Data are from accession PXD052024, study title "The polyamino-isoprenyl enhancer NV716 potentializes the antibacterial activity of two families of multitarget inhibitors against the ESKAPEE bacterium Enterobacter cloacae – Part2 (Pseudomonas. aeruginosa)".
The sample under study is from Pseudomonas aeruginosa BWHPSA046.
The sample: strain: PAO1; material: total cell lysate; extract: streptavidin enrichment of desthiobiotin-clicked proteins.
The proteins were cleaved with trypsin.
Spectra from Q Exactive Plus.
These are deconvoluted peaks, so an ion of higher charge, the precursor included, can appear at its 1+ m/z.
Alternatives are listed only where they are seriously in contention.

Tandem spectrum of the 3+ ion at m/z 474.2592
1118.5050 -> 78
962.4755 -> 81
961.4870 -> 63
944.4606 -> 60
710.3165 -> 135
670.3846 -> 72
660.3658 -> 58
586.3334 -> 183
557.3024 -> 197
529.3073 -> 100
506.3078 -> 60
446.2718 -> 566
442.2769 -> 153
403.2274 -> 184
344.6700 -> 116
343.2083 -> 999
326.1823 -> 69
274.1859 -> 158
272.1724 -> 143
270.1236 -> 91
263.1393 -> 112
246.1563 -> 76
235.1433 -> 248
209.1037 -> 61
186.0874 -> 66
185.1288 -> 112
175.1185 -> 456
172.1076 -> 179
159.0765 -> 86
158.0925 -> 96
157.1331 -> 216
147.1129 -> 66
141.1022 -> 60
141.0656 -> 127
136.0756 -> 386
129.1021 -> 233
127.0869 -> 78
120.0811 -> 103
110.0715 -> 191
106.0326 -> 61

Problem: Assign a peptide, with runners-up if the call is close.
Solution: AIIHAGTGNGSVPAR [secure]

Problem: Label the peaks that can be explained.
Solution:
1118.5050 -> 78 ?
962.4755 -> 81 b11-NH3
961.4870 -> 63 b11-H2O
944.4606 -> 60 ?
710.3165 -> 135 ?
670.3846 -> 72 ?
660.3658 -> 58 ?
586.3334 -> 183 y6
557.3024 -> 197 ?
529.3073 -> 100 y5
506.3078 -> 60 b5
446.2718 -> 566 ?
442.2769 -> 153 y4
403.2274 -> 184 ?
344.6700 -> 116 ?
343.2083 -> 999 y3
326.1823 -> 69 y3-NH3
274.1859 -> 158 ?
272.1724 -> 143 ?
270.1236 -> 91 ?
263.1393 -> 112 ?
246.1563 -> 76 y2
235.1433 -> 248 ?
209.1037 -> 61 internal HA
186.0874 -> 66 ?
185.1288 -> 112 b2
175.1185 -> 456 y1
172.1076 -> 179 y3 2+
159.0765 -> 86 internal GT
158.0925 -> 96 y1-NH3
157.1331 -> 216 a2
147.1129 -> 66 ?
141.1022 -> 60 ?
141.0656 -> 127 internal GT-H2O
136.0756 -> 386 ?
129.1021 -> 233 ?
127.0869 -> 78 ?
120.0811 -> 103 ?
110.0715 -> 191 immonium H
106.0326 -> 61 ?

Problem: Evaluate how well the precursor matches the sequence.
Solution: By calculation the m/z is 474.2600, which means an error of -1.7 ppm.

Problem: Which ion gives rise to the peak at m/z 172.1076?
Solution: m/z: 172.1076 | Ion: y3 2+ | Description: the last 3 residues (PAR), charge 2+